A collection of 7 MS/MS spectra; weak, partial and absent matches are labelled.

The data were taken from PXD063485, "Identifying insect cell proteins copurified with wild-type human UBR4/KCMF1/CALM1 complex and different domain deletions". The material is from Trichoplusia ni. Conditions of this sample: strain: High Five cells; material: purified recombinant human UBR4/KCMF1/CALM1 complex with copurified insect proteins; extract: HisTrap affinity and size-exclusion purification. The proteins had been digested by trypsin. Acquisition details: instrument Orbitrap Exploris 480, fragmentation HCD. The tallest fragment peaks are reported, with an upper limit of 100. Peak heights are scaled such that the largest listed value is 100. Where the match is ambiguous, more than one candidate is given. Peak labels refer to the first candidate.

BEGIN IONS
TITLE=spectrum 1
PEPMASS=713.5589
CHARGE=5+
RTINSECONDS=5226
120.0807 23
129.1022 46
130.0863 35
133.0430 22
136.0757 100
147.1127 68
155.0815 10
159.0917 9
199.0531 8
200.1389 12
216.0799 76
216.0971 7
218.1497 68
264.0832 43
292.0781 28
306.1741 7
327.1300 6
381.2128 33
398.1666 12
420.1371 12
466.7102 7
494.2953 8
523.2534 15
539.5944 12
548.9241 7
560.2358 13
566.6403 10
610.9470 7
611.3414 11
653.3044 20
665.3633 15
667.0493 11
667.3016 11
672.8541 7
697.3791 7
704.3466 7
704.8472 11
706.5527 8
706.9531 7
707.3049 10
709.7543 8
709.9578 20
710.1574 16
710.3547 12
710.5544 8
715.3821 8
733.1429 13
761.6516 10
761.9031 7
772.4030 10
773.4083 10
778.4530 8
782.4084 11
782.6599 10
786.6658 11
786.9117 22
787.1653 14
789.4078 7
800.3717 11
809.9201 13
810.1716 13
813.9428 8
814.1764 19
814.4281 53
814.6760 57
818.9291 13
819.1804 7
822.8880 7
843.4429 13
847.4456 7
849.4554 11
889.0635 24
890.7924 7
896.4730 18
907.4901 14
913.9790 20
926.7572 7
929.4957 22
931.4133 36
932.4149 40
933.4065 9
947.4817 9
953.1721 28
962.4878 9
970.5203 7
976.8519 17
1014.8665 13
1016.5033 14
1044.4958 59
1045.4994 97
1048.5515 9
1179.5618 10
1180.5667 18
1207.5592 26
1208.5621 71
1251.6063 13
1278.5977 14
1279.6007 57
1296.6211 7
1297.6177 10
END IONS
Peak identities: 147.1127 y1 | 665.3633 y5 | 778.4530 y6 | 907.4901 y7 | 813.9428 y13++ | 849.4554 y14++ | 566.6403 y14+++ | 913.9790 y15++ | 970.5203 y16++ | 847.4456 y21+++ | 896.4730 y22+++ | 929.4957 y23+++ | 953.1721 y24+++ | 976.8519 y25+++ | 1014.8665 y26+++ | 1048.5515 y27+++ | 292.0781 b2 | 420.1371 b3 | 129.1022 y1-H2O | 130.0863 y1-NH3 | 381.2128 y6-NH3++ | 1251.6063 b22-NH3++ | 133.0430 a1 | 264.0832 a2 | 709.7543 precursor-H2O^5 | 709.9578 precursor-NH3^5 | 120.0807 immonium F | 136.0757 immonium Y | 710.1574 precursor-NH3^5 13C | 710.3547 precursor-NH3^5 13C2 | 710.5544 precursor-NH3^5 13C3
Peptide matches:
#1 C(cam)MQTNAAVFRQQSTLEAGQRQIHEIYNQIK as its M+1 isotope (0.95)
Mods: carbamidomethylation on C1 | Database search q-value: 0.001

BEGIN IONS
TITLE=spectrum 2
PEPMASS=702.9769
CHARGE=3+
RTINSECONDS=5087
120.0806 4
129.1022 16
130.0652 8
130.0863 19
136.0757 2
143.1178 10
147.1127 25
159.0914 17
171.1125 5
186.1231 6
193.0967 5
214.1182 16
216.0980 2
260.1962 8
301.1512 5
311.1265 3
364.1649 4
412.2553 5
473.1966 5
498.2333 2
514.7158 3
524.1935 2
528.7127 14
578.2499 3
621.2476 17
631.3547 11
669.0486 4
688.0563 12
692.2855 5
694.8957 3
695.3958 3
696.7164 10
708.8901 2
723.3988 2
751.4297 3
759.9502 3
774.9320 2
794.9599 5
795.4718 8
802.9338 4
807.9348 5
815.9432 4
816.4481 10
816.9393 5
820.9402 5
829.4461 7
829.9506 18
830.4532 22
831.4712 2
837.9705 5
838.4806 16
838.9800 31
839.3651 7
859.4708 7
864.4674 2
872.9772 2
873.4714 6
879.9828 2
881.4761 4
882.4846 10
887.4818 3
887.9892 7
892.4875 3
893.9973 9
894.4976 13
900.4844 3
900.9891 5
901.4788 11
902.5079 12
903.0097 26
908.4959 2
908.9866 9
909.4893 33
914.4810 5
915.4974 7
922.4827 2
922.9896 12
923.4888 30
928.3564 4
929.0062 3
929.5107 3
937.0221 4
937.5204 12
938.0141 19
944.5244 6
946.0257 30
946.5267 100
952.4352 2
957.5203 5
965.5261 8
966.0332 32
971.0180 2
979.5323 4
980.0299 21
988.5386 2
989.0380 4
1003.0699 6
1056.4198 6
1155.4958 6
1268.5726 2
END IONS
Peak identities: 147.1127 y1 | 364.1649 y3 | 524.1935 y4 | 621.2476 y5 | 311.1265 y5++ | 692.2855 y6 | 952.4352 y8 | 928.3564 b6 | 1056.4198 b7 | 528.7127 b7++ | 1155.4958 b8 | 578.2499 b8++ | 1268.5726 b9 | 129.1022 y1-H2O | 130.0863 y1-NH3 | 186.1231 y2-H2O | 193.0967 a1 | 120.0806 immonium F | 136.0757 immonium Y
Peptide matches:
#1 (cam)-YC(cam)ERDFQVLFAPC(cam)C(cam)GK (0.35)
#2 something else (0.65)

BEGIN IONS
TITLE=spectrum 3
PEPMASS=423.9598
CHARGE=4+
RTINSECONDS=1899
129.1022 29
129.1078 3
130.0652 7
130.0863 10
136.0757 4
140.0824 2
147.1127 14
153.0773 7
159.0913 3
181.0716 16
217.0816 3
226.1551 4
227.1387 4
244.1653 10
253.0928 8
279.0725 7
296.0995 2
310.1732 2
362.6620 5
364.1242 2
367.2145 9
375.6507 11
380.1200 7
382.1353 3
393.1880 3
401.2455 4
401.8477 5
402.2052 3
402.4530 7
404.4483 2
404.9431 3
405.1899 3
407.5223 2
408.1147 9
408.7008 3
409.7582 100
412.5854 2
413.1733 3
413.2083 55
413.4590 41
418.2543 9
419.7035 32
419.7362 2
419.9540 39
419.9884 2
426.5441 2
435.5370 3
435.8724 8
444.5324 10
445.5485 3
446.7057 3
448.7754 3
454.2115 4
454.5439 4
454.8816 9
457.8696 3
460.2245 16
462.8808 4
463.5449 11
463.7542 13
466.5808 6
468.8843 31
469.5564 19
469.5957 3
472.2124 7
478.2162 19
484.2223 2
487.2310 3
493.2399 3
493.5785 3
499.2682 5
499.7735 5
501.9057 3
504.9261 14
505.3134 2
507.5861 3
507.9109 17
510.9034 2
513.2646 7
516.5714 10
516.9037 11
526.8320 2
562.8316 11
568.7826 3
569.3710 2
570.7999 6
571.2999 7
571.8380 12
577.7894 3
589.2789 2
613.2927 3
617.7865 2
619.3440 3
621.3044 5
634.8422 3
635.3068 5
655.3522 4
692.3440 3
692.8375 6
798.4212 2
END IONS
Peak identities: none made
Peptide matches: none found

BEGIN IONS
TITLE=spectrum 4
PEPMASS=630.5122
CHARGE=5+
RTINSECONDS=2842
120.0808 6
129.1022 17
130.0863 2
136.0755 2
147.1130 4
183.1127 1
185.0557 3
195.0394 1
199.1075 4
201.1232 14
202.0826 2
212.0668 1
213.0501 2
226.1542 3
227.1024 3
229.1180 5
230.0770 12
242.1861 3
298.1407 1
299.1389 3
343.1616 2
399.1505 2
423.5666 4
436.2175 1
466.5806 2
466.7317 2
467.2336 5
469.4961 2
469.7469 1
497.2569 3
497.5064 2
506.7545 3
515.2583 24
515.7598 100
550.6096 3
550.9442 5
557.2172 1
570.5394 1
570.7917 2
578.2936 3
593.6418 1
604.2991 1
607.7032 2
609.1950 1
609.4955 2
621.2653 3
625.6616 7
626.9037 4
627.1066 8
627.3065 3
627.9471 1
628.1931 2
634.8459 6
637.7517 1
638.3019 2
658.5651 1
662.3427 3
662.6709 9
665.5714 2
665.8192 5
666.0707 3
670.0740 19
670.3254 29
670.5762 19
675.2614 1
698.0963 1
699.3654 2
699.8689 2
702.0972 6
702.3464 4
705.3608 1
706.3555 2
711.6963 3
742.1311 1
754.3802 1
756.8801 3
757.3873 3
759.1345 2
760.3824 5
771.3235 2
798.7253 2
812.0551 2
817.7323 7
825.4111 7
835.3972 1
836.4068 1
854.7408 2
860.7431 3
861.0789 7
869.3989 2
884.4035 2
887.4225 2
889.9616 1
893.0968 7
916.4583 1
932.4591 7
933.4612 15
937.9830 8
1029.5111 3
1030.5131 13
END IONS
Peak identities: 147.1130 y1 | 634.8459 y10++ | 423.5666 y10+++ | 699.3654 y11++ | 466.5806 y11+++ | 756.8801 y12++ | 825.4111 y13++ | 550.6096 y13+++ | 937.9830 y15++ | 625.6616 y15+++ | 760.3824 y18+++ | 798.7253 y19+++ | 817.7323 y20+++ | 860.7431 y21+++ | 893.0968 y22+++ | 230.0770 b2 | 343.1616 b3 | 754.3802 b7 | 869.3989 b8 | 129.1022 y1-H2O | 130.0863 y1-NH3 | 226.1542 y2-H2O | 212.0668 b2-H2O | 213.0501 b2-NH3 | 202.0826 a2 | 626.9037 precursor-NH3^5 | 120.0808 immonium F | 550.9442 y13+++ 13C | 627.1066 precursor-NH3^5 13C | 627.3065 precursor-NH3^5 13C2 | 699.8689 y11++ 13C | 757.3873 y12++ 13C | 861.0789 y21+++ 13C
Peptide matches:
#1 DNLKPEGDFEQPKHDEWRPAERQTPK as its M+1 isotope (0.98)
Mods: none | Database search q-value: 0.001

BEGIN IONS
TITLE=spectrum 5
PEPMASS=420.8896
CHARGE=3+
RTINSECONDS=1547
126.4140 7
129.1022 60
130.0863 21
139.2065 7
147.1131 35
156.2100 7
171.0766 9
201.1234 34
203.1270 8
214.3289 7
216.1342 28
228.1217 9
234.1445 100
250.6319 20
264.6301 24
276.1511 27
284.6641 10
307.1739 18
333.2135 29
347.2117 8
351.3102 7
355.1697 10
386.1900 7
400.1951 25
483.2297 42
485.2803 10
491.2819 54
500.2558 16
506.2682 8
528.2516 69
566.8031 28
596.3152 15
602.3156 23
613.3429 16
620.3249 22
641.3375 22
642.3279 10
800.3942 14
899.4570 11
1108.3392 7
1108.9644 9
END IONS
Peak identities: 147.1131 y1 | 234.1445 y2 | 333.2135 y3 | 491.2819 y5 | 620.3249 y6 | 566.8031 y10++ | 400.1951 b3 | 528.2516 b4 | 264.6301 b4++ | 641.3375 b5 | 129.1022 y1-H2O | 130.0863 y1-NH3 | 216.1342 y2-H2O | 602.3156 y6-H2O | 500.2558 a4 | 613.3429 a5
Peptide matches:
#1 (cam)-ADRQIESAVSK (0.90)
Mods: carbamidomethylation on the N-terminus | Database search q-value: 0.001

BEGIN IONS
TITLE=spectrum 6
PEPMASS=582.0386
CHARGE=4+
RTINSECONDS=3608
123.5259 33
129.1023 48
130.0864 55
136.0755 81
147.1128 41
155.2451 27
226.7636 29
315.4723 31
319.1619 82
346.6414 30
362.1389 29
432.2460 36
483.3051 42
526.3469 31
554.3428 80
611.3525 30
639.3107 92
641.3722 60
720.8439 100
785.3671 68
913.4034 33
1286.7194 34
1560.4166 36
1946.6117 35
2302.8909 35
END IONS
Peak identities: 147.1128 y1 | 319.1619 y3 | 432.2460 y4 | 639.3107 y11++ | 720.8439 y12++ | 785.3671 y13++ | 483.3051 b5 | 554.3428 b6 | 641.3722 b7 | 129.1023 y1-H2O | 130.0864 y1-NH3 | 526.3469 a6 | 136.0755 immonium Y
Peptide matches:
#1 LARAAASNEYNMRDIESIGDK as its M+1 isotope (0.90)
Mods: none | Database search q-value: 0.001

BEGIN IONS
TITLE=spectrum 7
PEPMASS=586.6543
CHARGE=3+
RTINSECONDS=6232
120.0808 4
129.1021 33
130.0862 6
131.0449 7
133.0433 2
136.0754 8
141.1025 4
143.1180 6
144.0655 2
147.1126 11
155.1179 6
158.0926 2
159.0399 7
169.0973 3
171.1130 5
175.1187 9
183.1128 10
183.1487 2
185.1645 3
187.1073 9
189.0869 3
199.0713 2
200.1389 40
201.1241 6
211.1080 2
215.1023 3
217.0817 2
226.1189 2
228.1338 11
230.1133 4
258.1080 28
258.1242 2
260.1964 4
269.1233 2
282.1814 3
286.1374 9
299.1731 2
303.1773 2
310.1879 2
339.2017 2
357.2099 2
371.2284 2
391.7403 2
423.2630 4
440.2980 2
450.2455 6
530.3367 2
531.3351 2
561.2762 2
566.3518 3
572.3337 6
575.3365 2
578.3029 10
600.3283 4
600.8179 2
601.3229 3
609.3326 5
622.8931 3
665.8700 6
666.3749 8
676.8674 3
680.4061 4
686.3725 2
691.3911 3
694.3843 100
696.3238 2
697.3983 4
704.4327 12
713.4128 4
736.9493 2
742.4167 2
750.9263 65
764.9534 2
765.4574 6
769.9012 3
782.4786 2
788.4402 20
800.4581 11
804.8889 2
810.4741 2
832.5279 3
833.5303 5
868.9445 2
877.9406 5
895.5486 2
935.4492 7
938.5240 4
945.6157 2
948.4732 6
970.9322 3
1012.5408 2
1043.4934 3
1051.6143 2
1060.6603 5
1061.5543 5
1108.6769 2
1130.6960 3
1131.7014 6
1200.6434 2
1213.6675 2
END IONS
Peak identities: 175.1187 y1 | 303.1773 y2 | 450.2455 y3 | 578.3029 y4 | 691.3911 y5 | 788.4402 y6 | 948.4732 y7 | 1061.5543 y8 | 609.3326 y9++ | 665.8700 y10++ | 694.3843 y11++ | 750.9263 y12++ | 800.4581 y13++ | 159.0399 b1 | 258.1080 b2 | 697.3983 b6 | 158.0926 y1-NH3 | 561.2762 y4-NH3 | 600.8179 y9-NH3++ | 742.4167 y12-NH3++ | 131.0449 a1 | 230.1133 a2 | 143.1180 internal IG-CO | 171.1130 internal IG | 339.2017 internal PLQ | 440.2980 internal IGLR | 120.0808 immonium F | 133.0433 immonium C(cam) | 666.3749 y10++ 13C
Peptide matches:
#1 (carb)-DVIGLRIC(cam)PLQFQR (0.90)
Mods: carbamylation on the N-terminus and carbamidomethylation on C8 | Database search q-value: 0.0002